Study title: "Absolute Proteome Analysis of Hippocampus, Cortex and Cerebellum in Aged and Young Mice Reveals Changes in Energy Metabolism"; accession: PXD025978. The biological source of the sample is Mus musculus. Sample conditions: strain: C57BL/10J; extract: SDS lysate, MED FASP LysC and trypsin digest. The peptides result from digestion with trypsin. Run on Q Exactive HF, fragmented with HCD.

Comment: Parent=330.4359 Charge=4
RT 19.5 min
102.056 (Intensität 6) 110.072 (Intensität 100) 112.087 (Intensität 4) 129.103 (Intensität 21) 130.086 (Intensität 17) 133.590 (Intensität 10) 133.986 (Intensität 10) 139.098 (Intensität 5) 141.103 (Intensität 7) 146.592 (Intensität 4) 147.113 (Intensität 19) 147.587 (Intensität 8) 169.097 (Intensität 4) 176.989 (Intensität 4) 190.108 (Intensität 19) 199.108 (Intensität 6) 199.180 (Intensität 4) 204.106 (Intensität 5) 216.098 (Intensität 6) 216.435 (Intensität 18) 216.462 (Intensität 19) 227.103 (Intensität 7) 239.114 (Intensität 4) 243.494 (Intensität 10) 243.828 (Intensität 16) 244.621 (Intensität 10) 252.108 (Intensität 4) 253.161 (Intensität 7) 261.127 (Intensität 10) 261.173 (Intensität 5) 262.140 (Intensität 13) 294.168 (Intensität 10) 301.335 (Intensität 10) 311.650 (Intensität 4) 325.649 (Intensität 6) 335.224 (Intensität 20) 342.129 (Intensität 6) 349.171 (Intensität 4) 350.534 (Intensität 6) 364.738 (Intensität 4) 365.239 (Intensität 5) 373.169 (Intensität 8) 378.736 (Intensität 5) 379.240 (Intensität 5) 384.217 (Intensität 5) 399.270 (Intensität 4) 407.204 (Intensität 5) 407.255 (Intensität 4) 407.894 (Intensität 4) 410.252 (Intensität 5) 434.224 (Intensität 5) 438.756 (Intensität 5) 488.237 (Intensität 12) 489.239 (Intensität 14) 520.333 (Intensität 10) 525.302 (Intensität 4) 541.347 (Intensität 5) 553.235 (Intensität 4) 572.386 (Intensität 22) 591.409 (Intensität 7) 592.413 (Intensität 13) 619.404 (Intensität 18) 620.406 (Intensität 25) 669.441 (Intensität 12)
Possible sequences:
1) PATHNEPGVRLK: very high, 99%
Molecular formula: C57H95N19O17; Backbone bonds with an ion: 8 of 11; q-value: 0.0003; Observed mass: 1317.714 Da; Stretches of unproven order: G8-L11
Ions assigned: imm. H at 110.072, y5 at 572.386, y1-H2O at 129.103, y6++ at 335.224, y1 at 147.113, y1-NH3 at 130.086, y6 at 669.441, b5++ at 261.127, a2 at 141.103, imm. E at 102.056, y9+++ at 350.534, b6++ at 325.649, y10+++ at 384.217, b4++ at 204.106, internal-PGVR at 410.252, b4 at 407.204, b2 at 169.097, y9++ at 525.302, y11+++ at 407.894, imm. R-NH3 at 112.087, y3-NH3 at 399.270